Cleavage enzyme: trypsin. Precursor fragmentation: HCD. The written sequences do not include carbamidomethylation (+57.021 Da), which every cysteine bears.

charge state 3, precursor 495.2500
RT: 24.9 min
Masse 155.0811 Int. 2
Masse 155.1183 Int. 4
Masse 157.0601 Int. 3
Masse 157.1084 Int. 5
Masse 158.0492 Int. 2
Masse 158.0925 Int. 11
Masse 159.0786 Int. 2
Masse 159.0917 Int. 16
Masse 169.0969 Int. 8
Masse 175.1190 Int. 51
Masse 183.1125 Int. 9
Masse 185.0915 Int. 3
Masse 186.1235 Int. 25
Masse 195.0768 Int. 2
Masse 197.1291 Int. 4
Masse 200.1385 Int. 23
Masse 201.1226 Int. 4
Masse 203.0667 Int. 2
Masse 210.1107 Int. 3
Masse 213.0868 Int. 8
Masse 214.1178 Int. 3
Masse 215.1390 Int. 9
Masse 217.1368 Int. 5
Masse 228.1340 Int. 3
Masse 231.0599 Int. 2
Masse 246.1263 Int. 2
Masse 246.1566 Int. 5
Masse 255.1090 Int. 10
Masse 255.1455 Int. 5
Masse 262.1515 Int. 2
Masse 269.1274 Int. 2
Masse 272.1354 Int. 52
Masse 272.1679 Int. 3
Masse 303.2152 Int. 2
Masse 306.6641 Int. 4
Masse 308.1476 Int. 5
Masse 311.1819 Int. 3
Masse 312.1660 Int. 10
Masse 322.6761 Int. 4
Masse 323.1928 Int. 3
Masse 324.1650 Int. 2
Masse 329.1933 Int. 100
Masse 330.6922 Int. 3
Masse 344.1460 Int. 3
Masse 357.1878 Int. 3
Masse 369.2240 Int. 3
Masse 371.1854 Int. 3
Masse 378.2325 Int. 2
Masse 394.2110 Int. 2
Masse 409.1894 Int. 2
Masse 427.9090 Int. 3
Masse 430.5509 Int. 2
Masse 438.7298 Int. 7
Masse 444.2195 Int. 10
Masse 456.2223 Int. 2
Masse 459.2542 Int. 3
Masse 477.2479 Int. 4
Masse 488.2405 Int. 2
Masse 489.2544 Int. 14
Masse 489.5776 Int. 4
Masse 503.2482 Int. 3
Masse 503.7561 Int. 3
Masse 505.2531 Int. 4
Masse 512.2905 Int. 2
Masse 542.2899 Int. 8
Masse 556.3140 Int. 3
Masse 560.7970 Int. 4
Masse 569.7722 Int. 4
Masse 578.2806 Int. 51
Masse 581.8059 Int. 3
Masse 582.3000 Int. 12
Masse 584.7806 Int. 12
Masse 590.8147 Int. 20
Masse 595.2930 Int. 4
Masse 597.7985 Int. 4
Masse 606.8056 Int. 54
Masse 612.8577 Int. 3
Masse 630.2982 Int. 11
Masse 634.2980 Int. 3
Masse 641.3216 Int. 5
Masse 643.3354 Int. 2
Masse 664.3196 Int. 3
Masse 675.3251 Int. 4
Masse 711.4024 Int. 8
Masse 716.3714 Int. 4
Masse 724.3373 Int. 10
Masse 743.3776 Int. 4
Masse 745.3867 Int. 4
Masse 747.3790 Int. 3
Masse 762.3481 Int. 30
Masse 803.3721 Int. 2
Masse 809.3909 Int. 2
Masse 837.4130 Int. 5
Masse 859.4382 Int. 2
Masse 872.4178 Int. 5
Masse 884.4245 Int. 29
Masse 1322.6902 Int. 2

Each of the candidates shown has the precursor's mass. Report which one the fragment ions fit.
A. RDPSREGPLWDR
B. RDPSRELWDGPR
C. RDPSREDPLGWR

It's B: RDPSRELWDGPR. Matched fragment ions of the b and y series: 10 for A, 14 for B and 9 for C.

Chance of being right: 99%
Peak assignments:
329.19 y3
606.81 y10^2
272.14 b2
175.12 y1
578.28 b9^2
159.09 immonium W
158.09 y1-NH3
630.30 y5
312.17 y3-NH3
444.22 y4
255.11 b2-NH3
724.34 b6-NH3
213.09 internal DP
837.41 b7-NH3
872.42 y7
157.11 y1-H2O
255.15 y2-NH3
306.66 b5^2
569.77 b9-NH3^2
597.80 y10-H2O^2
595.29 b5-NH3
489.58 parent-NH3^3
743.38 y6
185.09 internal PS
371.19 b6^2
272.17 y2
311.18 y3-H2O
664.32 y11^2
456.22 b4
155.08 internal GP